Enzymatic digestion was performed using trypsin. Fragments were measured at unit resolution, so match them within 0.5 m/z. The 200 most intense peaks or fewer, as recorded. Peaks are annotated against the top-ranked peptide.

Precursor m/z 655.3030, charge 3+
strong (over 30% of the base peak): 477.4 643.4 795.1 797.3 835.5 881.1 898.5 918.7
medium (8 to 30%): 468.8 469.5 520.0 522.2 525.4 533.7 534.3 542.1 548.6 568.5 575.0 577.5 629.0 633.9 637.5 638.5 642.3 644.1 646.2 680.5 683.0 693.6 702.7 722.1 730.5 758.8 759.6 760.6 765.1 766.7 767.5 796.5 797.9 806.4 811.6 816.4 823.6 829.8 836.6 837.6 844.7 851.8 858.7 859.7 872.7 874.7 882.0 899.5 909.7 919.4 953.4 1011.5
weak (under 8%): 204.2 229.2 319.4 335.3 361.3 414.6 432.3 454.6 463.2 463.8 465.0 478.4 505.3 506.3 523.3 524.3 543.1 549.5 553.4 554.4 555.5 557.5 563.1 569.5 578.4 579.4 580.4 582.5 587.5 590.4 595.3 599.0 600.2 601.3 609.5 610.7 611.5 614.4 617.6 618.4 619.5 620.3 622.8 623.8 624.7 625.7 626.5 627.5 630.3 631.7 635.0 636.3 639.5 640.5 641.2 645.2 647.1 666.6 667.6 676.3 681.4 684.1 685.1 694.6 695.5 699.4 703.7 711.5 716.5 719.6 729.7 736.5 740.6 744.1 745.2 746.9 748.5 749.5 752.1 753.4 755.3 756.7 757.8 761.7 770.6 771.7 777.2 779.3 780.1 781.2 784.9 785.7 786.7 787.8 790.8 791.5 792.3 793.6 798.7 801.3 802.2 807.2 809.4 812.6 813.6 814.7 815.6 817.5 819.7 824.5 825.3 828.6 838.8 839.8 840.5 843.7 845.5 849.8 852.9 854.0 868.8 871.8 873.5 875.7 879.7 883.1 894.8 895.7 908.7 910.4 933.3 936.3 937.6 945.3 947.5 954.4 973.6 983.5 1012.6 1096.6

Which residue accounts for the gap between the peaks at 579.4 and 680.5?
Between the peaks lies a gap of 101.1, matching threonine (T), for which the residue mass is 101.0.

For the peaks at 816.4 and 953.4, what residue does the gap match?
The spacing of 137.0 matches histidine (H), whose residue mass is 137.1.

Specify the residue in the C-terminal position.
Lysine (K).

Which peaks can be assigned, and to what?
432.3 y4
579.4 y5 +F
680.5 y6 +T
811.6 y7 +M
898.5 y8 +S
1011.5 y9 +L
575.0 y10^2 +H
722.1 y12^2 +MY
918.7 y15^2 +YDD
522.2 b4
816.4 b6 +MY
953.4 b7 +H
477.4 b7^2
533.7 b8^2 +L
577.5 b9^2 +S
693.6 b11^2 +MT
823.6 b13^2 +FI
881.1 b14^2 +D
568.5 b9-H2O^2
633.9 b10-H2O^2
909.7 b15^2 or y15-H2O^2
681.4 y6 isotope
812.6 y7 isotope
817.5 b6 isotope
899.5 y8 isotope
954.4 b7 isotope
1012.6 y9 isotope

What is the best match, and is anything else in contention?
KYDDMYHLSMTFIDGK (0.99)

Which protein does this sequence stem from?
Signal peptidase complex subunit 2 (A0A8W8ITS6), residues 141 to 156; the same sequence is also encoded elsewhere (other genes: 3).

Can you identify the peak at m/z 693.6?
That peak, m/z 693.6, is b11^2: the first 11 residues (KYDDMYHLSMT), charge 2+.